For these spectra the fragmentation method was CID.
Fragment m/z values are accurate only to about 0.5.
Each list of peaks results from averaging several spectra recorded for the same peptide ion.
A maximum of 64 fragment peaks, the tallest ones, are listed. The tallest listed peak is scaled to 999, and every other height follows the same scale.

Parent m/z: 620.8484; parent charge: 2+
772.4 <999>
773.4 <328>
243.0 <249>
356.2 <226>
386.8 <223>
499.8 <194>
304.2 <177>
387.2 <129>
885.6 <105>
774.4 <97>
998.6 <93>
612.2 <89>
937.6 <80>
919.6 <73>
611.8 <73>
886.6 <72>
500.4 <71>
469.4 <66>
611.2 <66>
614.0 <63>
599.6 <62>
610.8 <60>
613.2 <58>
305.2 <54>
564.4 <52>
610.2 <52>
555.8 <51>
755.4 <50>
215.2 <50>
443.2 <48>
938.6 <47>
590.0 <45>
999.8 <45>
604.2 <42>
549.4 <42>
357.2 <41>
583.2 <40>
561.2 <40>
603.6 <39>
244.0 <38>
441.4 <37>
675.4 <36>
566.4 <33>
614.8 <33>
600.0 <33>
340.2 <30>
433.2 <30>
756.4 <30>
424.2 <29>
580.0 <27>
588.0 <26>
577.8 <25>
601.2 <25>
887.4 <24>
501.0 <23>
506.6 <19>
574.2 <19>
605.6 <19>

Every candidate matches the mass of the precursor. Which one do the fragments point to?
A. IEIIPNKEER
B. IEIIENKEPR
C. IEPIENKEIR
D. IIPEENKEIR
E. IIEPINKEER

A (IEIIPNKEER). Ion types: b and y; matched: 16 for A, 10 for B, 5 for C, 1 for D and 11 for E.

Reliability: very high
Explained peaks:
- y2+, 304.2
- y3+, 433.2
- y5+, 675.4
- y6+, 772.4
- y6++, 386.8
- y7+, 885.6
- y8+, 998.6
- y8++, 499.8
- b2+, 243.0
- b3+, 356.2
- b4+, 469.4
- b5+, 566.4
- b8+, 937.6
- y6-NH3+, 755.4
- b8-H2O+, 919.6
- a2+, 215.2
- a4+, 441.4
- parent-H2O++, 612.2
- b3+ M+1, 357.2
- y6-NH3+ M+1, 756.4
- y6+ M+1, 773.4
- y7+ M+1, 886.6
- b8+ M+1, 938.6